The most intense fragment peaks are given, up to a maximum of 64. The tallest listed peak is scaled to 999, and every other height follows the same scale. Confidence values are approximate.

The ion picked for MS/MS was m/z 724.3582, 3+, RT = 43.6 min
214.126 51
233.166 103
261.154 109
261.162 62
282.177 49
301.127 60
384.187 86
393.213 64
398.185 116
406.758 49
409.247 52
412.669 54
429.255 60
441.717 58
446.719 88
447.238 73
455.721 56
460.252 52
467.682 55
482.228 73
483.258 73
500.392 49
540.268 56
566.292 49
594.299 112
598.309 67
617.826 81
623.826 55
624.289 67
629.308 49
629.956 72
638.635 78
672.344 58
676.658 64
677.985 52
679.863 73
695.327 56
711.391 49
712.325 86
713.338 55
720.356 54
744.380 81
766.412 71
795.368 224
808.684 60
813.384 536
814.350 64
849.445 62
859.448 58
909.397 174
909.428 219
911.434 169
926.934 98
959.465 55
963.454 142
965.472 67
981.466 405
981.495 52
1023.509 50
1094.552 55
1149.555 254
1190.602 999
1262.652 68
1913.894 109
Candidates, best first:
1. KYEYGATPAPAIWEFWNK: 50%
2. KYEFGSTPAPAIWEFWNK: 40%
Matched peaks (best match):
214.126 51 unassigned
233.166 103 unassigned
261.154 109 y2
261.162 62 unassigned
282.177 49 unassigned
301.127 60 internal-WN
384.187 86 unassigned
393.213 64 a3
398.185 116 b7-H2O++
406.758 49 unassigned
409.247 52 unassigned
412.669 54 unassigned
429.255 60 unassigned
441.717 58 unassigned
446.719 88 b8-H2O++
447.238 73 y3
455.721 56 b8++
460.252 52 unassigned
467.682 55 unassigned
482.228 73 b9-H2O++
483.258 73 unassigned
500.392 49 unassigned
540.268 56 unassigned
566.292 49 unassigned
594.299 112 y4
598.309 67 unassigned
617.826 81 unassigned
623.826 55 unassigned
624.289 67 unassigned
629.308 49 unassigned
629.956 72 unassigned
638.635 78 unassigned
672.344 58 unassigned
676.658 64 unassigned
677.985 52 unassigned
679.863 73 unassigned
695.327 56 unassigned
711.391 49 unassigned
712.325 86 b6
713.338 55 unassigned
720.356 54 unassigned
744.380 81 unassigned
766.412 71 unassigned
795.368 224 b7-H2O
808.684 60 unassigned
813.384 536 b7
814.350 64 unassigned
849.445 62 unassigned
859.448 58 unassigned
909.397 174 unassigned
909.428 219 y6
911.434 169 unassigned
926.934 98 unassigned
959.465 55 unassigned
963.454 142 b9-H2O
965.472 67 unassigned
981.466 405 b9
981.495 52 unassigned
1023.509 50 unassigned
1094.552 55 unassigned
1149.555 254 b11
1190.602 999 y9
1262.652 68 b12
1913.894 109 unassigned

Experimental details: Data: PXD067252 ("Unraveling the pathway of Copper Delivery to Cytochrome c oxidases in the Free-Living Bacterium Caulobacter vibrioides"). The sample was taken from Caulobacter vibrioides NA1000. Recorded for this sample: strain: NA1000; material: whole cells. Peptides were generated by digestion with trypsin. Acquisition was done on timsTOF Pro.